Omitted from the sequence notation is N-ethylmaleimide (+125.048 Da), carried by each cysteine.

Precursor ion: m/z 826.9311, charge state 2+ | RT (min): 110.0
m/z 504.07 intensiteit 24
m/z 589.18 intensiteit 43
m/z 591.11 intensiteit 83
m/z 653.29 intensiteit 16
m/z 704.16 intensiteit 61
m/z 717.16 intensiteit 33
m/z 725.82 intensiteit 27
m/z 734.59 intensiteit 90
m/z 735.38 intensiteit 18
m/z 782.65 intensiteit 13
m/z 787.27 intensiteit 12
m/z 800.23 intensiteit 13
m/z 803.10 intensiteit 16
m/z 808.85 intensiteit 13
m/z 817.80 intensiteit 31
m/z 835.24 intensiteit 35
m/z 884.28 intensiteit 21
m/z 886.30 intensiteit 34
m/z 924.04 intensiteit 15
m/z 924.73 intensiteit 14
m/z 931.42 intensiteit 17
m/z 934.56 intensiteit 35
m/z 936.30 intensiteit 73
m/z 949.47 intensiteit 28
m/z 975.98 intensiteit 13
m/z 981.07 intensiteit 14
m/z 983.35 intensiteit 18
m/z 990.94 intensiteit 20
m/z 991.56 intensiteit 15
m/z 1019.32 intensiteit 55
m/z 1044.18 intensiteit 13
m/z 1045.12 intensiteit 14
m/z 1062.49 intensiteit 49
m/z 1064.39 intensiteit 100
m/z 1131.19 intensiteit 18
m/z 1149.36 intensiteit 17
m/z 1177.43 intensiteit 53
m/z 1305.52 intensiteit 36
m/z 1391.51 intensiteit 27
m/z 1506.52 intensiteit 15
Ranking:
#1 ALYQLQTMLSEIDK (confident, 99%)
Calculated mass: 1651.8491 Da | Error: -0.9 ppm | Share of listed intensity explained: 66% | Precursor neutral mass: 1651.848 Da
Assignments: y(9) at 1064.39, y(12)++ at 734.59, y(5) at 591.11, y(8) at 936.30, y(6) at 704.16, y(10) at 1177.43, b(9) at 1062.49, b(5) at 589.18, y(11) at 1305.52, y(7) at 835.24, b(6) at 717.16, parent-H2O++ at 817.80, y(12)-H2O++ at 725.82, b(12) at 1391.51, y(4) at 504.07, b(10) at 1149.36, y(11)++ at 653.29, b(13) at 1506.52, b(7)-H2O at 800.23

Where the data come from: The sample was digested using trypsin. Acquisition: CID on Orbitrap Fusion Lumos. Expect fragment mass errors of up to 0.5 m/z.